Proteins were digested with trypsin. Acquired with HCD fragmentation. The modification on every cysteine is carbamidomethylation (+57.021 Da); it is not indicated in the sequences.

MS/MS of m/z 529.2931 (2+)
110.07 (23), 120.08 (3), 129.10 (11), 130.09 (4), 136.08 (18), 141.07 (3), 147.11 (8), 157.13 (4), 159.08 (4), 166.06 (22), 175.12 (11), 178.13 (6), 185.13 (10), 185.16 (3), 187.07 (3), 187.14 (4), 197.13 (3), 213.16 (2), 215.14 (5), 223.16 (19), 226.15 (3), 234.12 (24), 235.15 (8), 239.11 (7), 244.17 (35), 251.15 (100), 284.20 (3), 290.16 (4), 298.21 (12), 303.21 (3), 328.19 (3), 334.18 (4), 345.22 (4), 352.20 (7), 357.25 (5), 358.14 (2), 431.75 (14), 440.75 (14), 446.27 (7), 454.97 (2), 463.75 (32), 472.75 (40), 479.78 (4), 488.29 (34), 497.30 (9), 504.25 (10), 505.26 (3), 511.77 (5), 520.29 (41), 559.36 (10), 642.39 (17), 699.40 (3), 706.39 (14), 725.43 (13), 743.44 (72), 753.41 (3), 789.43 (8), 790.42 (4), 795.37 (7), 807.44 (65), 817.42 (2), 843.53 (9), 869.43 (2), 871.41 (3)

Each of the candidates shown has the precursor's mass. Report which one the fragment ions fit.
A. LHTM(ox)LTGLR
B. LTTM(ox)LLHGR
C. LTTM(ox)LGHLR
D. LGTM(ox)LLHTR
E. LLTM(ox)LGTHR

LHTM(ox)LTGLR, option A. In terms of matched b and y ions, the counts are 9 for A, 3 for B, 3 for C, 2 for D and 2 for E.

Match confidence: 99%
Assignments: 251.15 b2; 743.44 y7-CH4SO; 807.44 y7; 520.29 parent-H2O^2; 472.75 y8^2; 463.75 y8-H2O^2; 110.07 Imm-H; 223.16 a2; 642.39 y6-CH4SO; 440.75 y8-CH4SO^2; 706.39 y6; 175.12 y1; 559.36 y5; 497.30 parent-CH4SO^2; 789.43 y7-H2O; 352.20 b3; 239.11 HT internal; 446.27 y4; 215.14 LT internal; 187.14 LT-CO internal; 345.22 y3; 159.08 TG internal; 790.42 y7-NH3; 334.18 b3-H2O; 197.13 LT-H2O internal; 141.07 TG-H2O internal